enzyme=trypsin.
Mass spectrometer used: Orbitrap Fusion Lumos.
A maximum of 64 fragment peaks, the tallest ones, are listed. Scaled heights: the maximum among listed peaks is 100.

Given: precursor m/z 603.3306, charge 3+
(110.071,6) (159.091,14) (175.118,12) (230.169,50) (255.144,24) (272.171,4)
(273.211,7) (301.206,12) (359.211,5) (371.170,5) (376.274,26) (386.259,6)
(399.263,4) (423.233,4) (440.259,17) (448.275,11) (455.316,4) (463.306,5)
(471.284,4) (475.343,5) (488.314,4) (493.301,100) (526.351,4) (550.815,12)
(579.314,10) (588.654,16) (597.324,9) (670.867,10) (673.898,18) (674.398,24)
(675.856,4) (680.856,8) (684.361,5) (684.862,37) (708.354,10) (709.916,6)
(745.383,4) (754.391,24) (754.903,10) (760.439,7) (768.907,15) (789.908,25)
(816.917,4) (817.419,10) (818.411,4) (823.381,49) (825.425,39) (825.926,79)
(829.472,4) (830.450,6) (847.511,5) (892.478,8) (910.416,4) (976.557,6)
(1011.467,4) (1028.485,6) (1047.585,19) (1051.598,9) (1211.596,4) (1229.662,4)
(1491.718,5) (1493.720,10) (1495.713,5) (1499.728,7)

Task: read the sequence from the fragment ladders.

Since the precursor at m/z 603.3306 has charge 3+, its neutral mass is 1806.970 Da.

The y series goes from the C-terminus, and its starting value is water plus a proton (19.018):
y1 175.118: +156.100 = R
y2 272.171: +97.053 = P
y4 440.259: +168.088 = perhaps A + P (order unknown)
y? 1229.662: +789.403 = unidentified residues
Gap between the last y ion and the whole peptide (MH+): 578.32 = perhaps W + Y, after taking off the terminal +229.16 (order unknown)

b ladder as read from the N-terminus, with a proton (1.007) as the base:
b1 301.206: +300.199 = A with the terminal +229.16
b2 448.275: +147.069 = F
b3 579.314: +131.039 = M
b4 708.354: +129.040 = E
b5 823.381: +115.027 = D
b6 910.416: +87.035 = S
b7 1011.467: +101.051 = T

Joining the ladders at b 1011.467 and y 440.259: 357.26 = K(+229.16)

Reading, N- to C-terminus: [TMT6plex]-AFMEDSTK[TMT6plex]<gap 168.088>PR (unresolved stretches are given as masses).

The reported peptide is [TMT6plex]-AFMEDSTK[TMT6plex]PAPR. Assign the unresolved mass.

168.088 = PA (calculated 168.090)
Its calculated mass is 1806.970 Da, and the precursor gives 1806.970.

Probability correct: 0.99
Interpreted peaks: 175.118 [y1] | 230.169 [whole tag] | 255.144 [y2-NH3] | 272.171 [y2] | 273.211 [a1] | 301.206 [b1] | 399.263 [y5(2+)] | 423.233 [y4-NH3] | 440.259 [y4] | 448.275 [b2] | 455.316 [internal-K[TMT6plex]P] | 493.301 [y7(2+)] | 526.351 [internal-K[TMT6plex]PA] | 550.815 [y8(2+)] | 579.314 [b3] | 597.324 [precursor-H2O(3+)] | 675.856 [b8-H2O(2+)] | 680.856 [y10(2+)] | 684.862 [b8(2+)] | 708.354 [b4] | 745.383 [y11-H2O(2+)] | 754.391 [y11(2+)] | 768.907 [b10(2+)] | 823.381 [b5] | 910.416 [b6] | 1011.467 [b7] | 1229.662 [y9]